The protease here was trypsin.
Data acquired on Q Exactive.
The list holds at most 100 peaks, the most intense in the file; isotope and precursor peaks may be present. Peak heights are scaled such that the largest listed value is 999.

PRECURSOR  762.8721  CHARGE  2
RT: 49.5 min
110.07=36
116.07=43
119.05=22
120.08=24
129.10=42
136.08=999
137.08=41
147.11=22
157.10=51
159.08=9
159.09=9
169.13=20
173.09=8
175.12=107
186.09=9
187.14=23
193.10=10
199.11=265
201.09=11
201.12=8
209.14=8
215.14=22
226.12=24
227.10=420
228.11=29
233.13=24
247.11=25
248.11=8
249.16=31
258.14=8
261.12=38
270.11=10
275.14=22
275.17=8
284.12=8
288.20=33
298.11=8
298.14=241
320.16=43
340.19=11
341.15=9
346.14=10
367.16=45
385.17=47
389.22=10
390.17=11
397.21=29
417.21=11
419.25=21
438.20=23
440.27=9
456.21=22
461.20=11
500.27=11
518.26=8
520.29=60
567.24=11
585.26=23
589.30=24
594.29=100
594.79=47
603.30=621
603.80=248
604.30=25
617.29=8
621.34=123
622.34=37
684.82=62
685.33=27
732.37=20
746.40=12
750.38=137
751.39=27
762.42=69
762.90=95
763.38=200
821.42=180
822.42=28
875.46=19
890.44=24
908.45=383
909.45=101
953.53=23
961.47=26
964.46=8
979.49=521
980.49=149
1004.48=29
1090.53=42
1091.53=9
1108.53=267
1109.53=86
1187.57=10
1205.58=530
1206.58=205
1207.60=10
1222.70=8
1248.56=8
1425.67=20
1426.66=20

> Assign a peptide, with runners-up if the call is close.
  VGYPEASAETTMLR | very high, 99%

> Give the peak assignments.
- 129.10: a(2)
- 136.08: Y immonium
- 137.08: Y immonium isotope
- 157.10: b(2)
- 159.08: int. AS
- 173.09: int. EA-CO
- 175.12: y(1)
- 199.11: int. PE-CO
- 201.09: int. EA
- 227.10: int. PE
- 228.11: int. PE isotope
- 233.13: int. YP-CO
- 261.12: int. YP
- 288.20: y(2)
- 298.14: int. PEA
- 320.16: b(3)
- 385.17: int. PEAS
- 389.22: a(4)
- 390.17: int. YPE
- 417.21: b(4)
- 419.25: y(3)
- 456.21: int. PEASA
- 461.20: int. YPEA
- 520.29: y(4)
- 589.30: a(6)
- 594.29: y(11)-H2O++
- 594.79: y(11)-H2O++ isotope
- 603.30: y(11)++
- 603.80: y(11)++ isotope
- 604.30: y(11)++ 2nd isotope
- 617.29: b(6)
- 621.34: y(5)
- 622.34: y(5) isotope
- 684.82: y(12)++
- 685.33: y(12)++ isotope
- 732.37: y(6)-H2O
- 750.38: y(6)
- 751.39: y(6) isotope
- 821.42: y(7)
- 822.42: y(7) isotope
- 890.44: y(8)-H2O
- 908.45: y(8)
- 909.45: y(8) isotope
- 961.47: y(9)-H2O
- 979.49: y(9)
- 980.49: y(9) isotope
- 1090.53: y(10)-H2O
- 1091.53: y(10)-H2O isotope
- 1108.53: y(10)
- 1109.53: y(10) isotope
- 1187.57: y(11)-H2O
- 1205.58: y(11)
- 1206.58: y(11) isotope
- 1207.60: y(11) 2nd isotope
- 1425.67: y(13)

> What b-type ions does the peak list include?
b2, b3, b4 and b6.